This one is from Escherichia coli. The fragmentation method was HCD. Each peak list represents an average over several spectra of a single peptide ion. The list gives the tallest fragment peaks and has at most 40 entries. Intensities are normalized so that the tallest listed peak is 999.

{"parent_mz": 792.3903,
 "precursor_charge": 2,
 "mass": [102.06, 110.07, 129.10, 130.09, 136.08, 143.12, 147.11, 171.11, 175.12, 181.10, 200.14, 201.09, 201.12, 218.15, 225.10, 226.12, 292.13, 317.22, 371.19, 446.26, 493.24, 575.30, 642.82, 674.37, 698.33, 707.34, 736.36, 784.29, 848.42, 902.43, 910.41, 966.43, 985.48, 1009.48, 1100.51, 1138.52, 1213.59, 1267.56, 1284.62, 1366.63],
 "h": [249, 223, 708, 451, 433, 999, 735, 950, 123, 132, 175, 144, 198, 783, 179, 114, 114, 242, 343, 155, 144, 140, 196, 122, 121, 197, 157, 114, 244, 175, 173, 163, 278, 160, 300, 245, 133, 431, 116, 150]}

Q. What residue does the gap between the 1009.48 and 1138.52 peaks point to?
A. Peak-to-peak difference 129.04; matches glutamate (E), residue mass 129.04.

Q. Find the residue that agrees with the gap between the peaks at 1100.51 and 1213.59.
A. Peak-to-peak difference 113.08; matches leucine or isoleucine (L/I), residue mass 113.08.

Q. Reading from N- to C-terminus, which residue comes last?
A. K = lysine.

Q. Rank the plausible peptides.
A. AVEALDHC[Propionamide]VEEVAK
Posterior probability: 99%

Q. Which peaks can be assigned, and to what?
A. 102.06 imm(E) | 110.07 imm(H) | 129.10 y(1)-H2O | 130.09 y(1)-NH3 | 143.12 a(2) | 147.11 y(1) | 171.11 b(2) | 200.14 y(2)-H2O | 201.09 int. EA | 201.12 y(2)-NH3 | 218.15 y(2) | 317.22 y(3) | 371.19 b(4) | 446.26 y(4) | 493.24 y(8)^2 | 575.30 y(5) | 642.82 y(11)^2 | 674.37 y(6) | 698.33 y(12)-H2O^2 | 707.34 y(12)^2 | 736.36 b(7) | 848.42 y(7) | 910.41 b(8) | 985.48 y(8) | 1009.48 b(9) | 1100.51 y(9) | 1138.52 b(10) | 1213.59 y(10) | 1267.56 b(11) | 1284.62 y(11) | 1366.63 b(12)

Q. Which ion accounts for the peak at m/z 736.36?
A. The signal at m/z 736.36 is annotated b(7): the first 7 residues (AVEALDH), charge 1+.

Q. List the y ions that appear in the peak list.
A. y1, y2, y3, y4, y5, y6, y7, y8, y9, y10, y11 and y12.

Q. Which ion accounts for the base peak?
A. Identity of m/z 143.12: a(2) - the first 2 residues (AV), charge 1+, minus CO.